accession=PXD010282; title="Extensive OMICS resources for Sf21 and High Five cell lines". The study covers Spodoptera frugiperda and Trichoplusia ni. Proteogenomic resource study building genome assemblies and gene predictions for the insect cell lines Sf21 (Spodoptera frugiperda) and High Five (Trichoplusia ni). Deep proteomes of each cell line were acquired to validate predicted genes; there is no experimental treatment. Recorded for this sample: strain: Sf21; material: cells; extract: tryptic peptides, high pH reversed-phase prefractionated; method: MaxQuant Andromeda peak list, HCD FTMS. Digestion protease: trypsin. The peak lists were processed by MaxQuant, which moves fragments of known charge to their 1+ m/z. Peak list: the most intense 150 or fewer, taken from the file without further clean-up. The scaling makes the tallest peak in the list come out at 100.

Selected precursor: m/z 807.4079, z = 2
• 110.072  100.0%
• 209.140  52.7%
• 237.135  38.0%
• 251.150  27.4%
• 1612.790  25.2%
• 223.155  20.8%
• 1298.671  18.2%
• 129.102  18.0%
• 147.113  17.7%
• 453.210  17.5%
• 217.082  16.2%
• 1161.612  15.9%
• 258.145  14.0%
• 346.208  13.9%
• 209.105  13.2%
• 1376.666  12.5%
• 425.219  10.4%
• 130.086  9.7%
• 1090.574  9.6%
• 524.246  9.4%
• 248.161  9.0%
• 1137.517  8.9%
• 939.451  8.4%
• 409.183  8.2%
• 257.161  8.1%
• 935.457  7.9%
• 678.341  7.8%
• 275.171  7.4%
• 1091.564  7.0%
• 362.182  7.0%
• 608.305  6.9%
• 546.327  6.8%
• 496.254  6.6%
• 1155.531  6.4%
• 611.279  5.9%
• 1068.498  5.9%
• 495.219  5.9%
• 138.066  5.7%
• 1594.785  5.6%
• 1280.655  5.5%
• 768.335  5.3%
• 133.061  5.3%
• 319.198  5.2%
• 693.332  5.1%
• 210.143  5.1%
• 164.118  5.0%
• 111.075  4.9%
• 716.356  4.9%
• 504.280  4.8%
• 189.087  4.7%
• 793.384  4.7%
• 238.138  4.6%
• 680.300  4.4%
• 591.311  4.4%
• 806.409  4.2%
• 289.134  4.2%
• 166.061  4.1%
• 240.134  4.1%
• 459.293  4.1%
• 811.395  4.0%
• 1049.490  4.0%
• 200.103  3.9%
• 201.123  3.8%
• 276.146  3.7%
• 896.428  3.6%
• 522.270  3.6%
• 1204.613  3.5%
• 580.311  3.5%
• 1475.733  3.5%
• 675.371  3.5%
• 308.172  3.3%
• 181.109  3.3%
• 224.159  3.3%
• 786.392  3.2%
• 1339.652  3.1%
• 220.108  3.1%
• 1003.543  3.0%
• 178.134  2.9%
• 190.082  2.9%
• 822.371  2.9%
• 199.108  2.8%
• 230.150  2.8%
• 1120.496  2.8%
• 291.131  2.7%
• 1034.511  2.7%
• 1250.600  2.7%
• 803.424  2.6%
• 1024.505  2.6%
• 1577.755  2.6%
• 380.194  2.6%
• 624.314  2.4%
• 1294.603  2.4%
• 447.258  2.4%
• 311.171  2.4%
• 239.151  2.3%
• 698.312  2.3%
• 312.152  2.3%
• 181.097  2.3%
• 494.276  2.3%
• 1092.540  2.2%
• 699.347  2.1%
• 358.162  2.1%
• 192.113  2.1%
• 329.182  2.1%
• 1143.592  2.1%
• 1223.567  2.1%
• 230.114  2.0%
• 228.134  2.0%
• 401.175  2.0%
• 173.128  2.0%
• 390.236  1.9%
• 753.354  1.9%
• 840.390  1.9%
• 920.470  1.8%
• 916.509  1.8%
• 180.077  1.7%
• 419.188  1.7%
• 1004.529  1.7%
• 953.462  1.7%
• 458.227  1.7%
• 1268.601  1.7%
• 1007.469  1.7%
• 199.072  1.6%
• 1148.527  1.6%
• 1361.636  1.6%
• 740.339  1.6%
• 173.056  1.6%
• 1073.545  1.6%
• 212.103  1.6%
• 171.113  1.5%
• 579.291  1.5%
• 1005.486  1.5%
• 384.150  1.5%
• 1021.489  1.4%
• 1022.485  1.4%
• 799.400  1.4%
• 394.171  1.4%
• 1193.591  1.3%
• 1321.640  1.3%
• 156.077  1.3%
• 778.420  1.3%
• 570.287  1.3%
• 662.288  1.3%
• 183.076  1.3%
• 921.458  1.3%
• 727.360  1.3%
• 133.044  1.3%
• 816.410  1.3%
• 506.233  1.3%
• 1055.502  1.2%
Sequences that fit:
1. SEVHASSLQESLAQK, 99%
Mods: none | Elemental formula: C67H112N20O26 | Calculated monoisotopic mass: 1612.8057 Da | Explained intensity: 58% | Bonds covered: 13 of 14 | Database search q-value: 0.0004 | Measured neutral mass: 1612.801 Da | Order not fixed by the main ion series: S1-E2
Annotated peaks:
mz,ion
110.072,Imm-H
209.140,int VH-CO
237.135,int VH
1298.671,y(12)
129.102,y(1)-H2O
147.113,y(1)
453.210,b(4)
217.082,b(2)
1161.612,y(11)
258.145,y(2)-NH3
346.208,y(3)
209.105,int HA
130.086,y(1)-NH3
1090.574,y(10)
524.246,b(5)
1137.517,b(11)-H2O
939.451,b(9)
257.161,y(2)-H2O
275.171,y(2)
546.327,y(5)
496.254,a(5)
1155.531,b(11)
611.279,b(6)
1068.498,b(10)
1280.655,y(12)-H2O
210.143,int VH-CO iso1
111.075,Imm-H iso1
189.087,a(2)
793.384,b(8)-H2O
238.138,int VH iso1
680.300,b(7)-H2O
459.293,y(4)
811.395,b(8)
200.103,int AQ
201.123,int SL
675.371,y(6)
308.172,int VHA
181.109,int HA-CO
786.392,y(7)-NH3
1339.652,b(13)
1003.543,y(9)
1250.600,b(12)-H2O
803.424,y(7)
698.312,b(7)
329.182,y(3)-NH3
1143.592,y(11)-H2O
173.128,int SL-CO
916.509,y(8)
458.227,int SLQE
199.072,b(2)-H2O
1073.545,y(10)-NH3
1321.640,b(13)-H2O
506.233,b(5)-H2O